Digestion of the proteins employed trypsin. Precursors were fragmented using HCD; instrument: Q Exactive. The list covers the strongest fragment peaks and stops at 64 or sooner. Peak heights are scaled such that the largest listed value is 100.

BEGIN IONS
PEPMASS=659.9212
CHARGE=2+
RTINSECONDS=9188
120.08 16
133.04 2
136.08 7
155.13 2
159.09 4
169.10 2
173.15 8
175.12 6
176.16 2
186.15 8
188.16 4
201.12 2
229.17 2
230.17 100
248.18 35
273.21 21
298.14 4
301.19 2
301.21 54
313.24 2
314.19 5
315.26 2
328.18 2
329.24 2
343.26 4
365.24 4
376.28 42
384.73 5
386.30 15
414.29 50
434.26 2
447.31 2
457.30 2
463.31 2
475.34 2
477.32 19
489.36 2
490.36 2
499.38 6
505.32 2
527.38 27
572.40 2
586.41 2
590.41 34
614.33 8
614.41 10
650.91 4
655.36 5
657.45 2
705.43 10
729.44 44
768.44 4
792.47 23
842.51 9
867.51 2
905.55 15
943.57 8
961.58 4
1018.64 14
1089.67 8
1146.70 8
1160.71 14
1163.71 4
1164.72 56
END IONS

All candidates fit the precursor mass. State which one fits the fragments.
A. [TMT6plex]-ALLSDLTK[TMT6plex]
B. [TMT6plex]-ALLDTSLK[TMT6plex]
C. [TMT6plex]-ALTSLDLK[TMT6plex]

Choice A, [TMT6plex]-ALLSDLTK[TMT6plex]. Series b and y, matched ions: 14 for A, 9 for B and 7 for C.

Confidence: high
Marked peaks: 201.12 [internal LS], 230.17 [cleaved tag], 273.21 [a1], 301.21 [b1], 376.28 [y1], 386.30 [a2], 414.29 [b2], 477.32 [y2], 499.38 [a3], 527.38 [b3], 572.40 [y3-18], 586.41 [a4], 590.41 [y3], 614.41 [b4], 650.91 [precursor-18^2], 705.43 [y4], 729.44 [b5], 792.47 [y5], 842.51 [b6], 905.55 [y6], 943.57 [b7], 1018.64 [y7]